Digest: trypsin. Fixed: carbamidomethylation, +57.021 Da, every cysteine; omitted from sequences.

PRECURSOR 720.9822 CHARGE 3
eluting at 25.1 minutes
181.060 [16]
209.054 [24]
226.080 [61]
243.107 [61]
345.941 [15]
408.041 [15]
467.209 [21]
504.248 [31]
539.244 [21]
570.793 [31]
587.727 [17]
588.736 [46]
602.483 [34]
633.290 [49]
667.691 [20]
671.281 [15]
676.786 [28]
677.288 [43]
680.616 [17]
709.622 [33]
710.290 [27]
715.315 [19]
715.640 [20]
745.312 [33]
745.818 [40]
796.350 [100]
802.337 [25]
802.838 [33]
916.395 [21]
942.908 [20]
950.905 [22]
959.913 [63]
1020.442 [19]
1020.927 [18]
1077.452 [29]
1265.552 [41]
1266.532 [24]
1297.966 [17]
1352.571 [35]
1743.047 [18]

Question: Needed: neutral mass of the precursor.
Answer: 2159.925 Da, calculated as (m/z − 1.00728) × 3.

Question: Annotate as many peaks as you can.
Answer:
226.08,b2-NH3
243.11,b2
467.21,y7^2+
504.25,y4
539.24,y9^2+
633.29,y5
676.79,y12^2+
677.29,y12^2+ isotope
745.31,y13^2+
745.82,y13^2+ isotope
796.35,y6
802.34,y14^2+
802.84,y14^2+ isotope
916.40,y16^2+
950.91,y17-H2O^2+
959.91,y17^2+
1020.44,y8
1077.45,y9
1265.55,y11
1352.57,y12

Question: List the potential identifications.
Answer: NQSDINHSTSGSHYENSQR
Conf.: 99%

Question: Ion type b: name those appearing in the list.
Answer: b2.